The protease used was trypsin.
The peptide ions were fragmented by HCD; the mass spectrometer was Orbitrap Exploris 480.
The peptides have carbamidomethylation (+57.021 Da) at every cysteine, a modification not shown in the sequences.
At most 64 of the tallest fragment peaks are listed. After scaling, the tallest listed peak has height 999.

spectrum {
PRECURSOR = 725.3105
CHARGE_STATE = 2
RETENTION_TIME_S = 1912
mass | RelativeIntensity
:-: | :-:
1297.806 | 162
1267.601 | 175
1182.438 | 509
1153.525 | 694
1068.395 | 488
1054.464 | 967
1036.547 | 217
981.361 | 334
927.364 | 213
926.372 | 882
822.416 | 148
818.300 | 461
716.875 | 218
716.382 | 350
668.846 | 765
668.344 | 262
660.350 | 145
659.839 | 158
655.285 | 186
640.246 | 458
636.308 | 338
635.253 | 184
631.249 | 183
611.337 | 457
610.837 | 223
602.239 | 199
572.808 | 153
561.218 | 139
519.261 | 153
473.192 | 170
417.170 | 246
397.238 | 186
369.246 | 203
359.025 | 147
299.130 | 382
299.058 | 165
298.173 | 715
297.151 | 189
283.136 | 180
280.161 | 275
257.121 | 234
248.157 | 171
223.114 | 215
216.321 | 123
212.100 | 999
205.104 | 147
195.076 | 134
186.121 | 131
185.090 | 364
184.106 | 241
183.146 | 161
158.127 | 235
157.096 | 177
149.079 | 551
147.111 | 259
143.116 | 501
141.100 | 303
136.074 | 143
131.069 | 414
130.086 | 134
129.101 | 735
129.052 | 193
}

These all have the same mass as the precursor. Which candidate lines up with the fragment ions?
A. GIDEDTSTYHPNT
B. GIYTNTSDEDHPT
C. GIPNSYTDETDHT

Option C.

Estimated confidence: secure, 99%
Peaks accounted for: immonium Y (136.074), a2 (143.116), y2 (257.121), y4 (473.192), y5 (602.239), y11-H2O^2 (631.249), y11^2 (640.246), y7 (818.300), y8 (981.361), y9 (1068.395), y10 (1182.438)